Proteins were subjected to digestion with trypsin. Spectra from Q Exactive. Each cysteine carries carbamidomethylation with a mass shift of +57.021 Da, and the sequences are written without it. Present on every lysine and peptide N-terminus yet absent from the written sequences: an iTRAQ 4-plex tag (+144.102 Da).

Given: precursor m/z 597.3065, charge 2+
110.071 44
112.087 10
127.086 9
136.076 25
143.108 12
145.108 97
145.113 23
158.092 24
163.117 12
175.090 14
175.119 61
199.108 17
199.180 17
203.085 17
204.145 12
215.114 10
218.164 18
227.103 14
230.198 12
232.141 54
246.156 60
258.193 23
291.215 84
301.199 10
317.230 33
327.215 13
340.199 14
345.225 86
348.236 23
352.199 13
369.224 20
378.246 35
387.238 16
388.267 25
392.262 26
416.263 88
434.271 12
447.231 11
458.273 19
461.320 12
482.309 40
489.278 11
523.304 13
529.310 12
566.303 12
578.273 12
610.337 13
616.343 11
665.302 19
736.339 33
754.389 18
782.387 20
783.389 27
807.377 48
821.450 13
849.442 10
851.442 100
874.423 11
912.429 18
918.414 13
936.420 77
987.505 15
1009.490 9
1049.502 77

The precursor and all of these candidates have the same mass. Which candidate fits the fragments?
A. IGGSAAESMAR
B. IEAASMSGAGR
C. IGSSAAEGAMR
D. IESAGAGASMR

Answer: B
Matched b and y ions: 4 for A, 13 for B, 4 for C and 5 for D.

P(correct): 99%
Assignments:
ion	m/z
y1	175.119
y2	232.141
y5	447.231
y6	578.273
y7	665.302
y8	736.339
y9	807.377
y10	936.420
b1	258.193
b2	387.238
b3	458.273
b4	529.310
b5	616.343
y1-NH3	158.092
y2-NH3	215.114
y10-H2O	918.414
b2-H2O	369.224
a1	230.198
immonium R-NH3	112.087
cleaved tag	145.108